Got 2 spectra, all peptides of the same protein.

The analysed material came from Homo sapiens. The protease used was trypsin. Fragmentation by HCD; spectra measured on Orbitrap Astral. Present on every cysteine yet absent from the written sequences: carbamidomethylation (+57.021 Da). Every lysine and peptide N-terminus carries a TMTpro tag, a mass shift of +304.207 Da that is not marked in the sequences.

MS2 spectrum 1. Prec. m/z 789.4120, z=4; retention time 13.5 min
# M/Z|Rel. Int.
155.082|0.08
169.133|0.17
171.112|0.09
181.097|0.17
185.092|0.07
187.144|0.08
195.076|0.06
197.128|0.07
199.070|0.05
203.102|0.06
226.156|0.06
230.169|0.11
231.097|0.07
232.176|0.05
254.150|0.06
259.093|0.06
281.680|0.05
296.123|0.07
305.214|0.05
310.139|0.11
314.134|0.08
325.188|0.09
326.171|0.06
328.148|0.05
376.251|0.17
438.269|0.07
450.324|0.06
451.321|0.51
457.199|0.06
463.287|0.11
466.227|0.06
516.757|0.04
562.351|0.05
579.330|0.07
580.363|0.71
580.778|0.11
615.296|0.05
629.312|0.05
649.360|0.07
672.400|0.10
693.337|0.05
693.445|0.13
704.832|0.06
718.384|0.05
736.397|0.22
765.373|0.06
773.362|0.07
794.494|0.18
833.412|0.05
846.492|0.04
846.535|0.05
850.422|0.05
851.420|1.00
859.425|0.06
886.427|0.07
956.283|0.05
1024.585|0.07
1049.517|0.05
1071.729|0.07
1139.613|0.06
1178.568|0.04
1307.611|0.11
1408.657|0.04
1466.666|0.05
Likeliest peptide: ASWSDPTEETGPVAGILDTETLEK
Estimated confidence: secure, 99%
Annotated peaks: 451.321 y1+; 580.363 y2+; 693.445 y3+; 794.494 y4+; 1024.585 y6+; 1139.613 y7+; 376.251 b1+; 463.287 b2+; 649.360 b3+; 736.397 b4+; 851.420 b5+; 1049.517 b7+; 1178.568 b8+; 1307.611 b9+; 1408.657 b10+; 562.351 y2-H2O+; 281.680 y2-H2O++; 718.384 b4-H2O+; 833.412 b5-H2O+; 155.082 internal GP; 169.133 internal PV-CO; 171.112 internal VA; 197.128 internal PV; 203.102 internal TE-CO; 231.097 internal TE; 254.150 internal GPV; 259.093 internal EE; 296.123 internal DPT-H2O; 310.139 internal PTE-H2O; 314.134 internal DPT; 325.188 internal GPVA; 328.148 internal PTE; 438.269 internal PVAGI; 305.214 intact tag

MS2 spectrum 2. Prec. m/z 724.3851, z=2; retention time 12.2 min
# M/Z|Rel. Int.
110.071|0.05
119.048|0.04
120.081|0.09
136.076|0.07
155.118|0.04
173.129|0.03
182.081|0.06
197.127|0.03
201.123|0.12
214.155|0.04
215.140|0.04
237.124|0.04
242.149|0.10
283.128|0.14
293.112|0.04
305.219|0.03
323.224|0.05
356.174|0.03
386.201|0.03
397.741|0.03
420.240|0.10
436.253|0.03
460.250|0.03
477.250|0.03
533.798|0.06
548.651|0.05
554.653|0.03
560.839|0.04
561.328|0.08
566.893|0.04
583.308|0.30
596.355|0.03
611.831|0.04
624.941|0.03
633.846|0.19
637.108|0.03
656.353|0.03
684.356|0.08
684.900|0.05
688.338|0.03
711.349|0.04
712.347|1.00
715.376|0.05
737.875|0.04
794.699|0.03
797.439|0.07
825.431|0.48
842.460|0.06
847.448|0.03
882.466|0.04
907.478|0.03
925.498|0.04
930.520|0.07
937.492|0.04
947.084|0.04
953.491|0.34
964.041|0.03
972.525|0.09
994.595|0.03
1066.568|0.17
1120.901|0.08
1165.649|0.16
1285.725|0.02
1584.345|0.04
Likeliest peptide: DYELQLVTY
Estimated confidence: secure, 99%
Annotated peaks: 182.081 y1+; 283.128 y2+; 420.240 b1+; 583.308 b2+; 712.347 b3+; 825.431 b4+; 953.491 b5+; 1066.568 b6+; 1165.649 b7+; 847.448 y7-H2O+; 684.356 a3+; 797.439 a4+; 925.498 a5+; 715.376 parent-H2O++; 173.129 internal VT-CO; 201.123 internal VT; 214.155 internal LQ-CO; 242.149 internal LQ; 293.112 internal YE; 136.076 imm. Y

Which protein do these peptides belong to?
Plectin (PLEC, Q15149).